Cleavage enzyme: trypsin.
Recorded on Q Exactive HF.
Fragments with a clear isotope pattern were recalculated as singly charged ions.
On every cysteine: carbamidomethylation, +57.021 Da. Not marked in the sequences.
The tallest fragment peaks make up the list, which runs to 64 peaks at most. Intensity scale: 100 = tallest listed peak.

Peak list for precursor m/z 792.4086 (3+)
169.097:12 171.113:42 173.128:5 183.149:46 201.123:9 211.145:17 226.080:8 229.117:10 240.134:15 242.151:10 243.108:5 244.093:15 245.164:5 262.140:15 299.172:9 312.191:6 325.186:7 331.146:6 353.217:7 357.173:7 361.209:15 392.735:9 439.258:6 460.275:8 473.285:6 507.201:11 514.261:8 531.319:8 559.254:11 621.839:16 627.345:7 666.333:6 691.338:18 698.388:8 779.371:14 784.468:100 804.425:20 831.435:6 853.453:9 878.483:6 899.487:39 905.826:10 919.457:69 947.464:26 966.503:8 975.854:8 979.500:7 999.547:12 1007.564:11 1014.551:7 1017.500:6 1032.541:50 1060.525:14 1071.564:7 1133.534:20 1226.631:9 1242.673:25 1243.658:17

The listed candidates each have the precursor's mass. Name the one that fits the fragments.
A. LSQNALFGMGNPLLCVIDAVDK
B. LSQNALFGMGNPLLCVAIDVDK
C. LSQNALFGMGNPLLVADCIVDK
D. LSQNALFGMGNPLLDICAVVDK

LSQNALFGMGNPLLDICAVVDK, candidate D.

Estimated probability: 99%
Fragment matches: 173.128 a2 | 201.123 b2 | 262.140 y2 | 299.172 int. NAL | 325.186 int. NPL | 331.146 int. CAV | 361.209 y3 | 439.258 int. PLLD | 460.275 y4 | 514.261 b5 | 531.319 y5 | 621.839 y11++ | 627.345 b6 | 691.338 y6 | 804.425 y7 | 831.435 b8 | 919.457 y8 | 1032.541 y9 | 1133.534 b11 | 1242.673 y11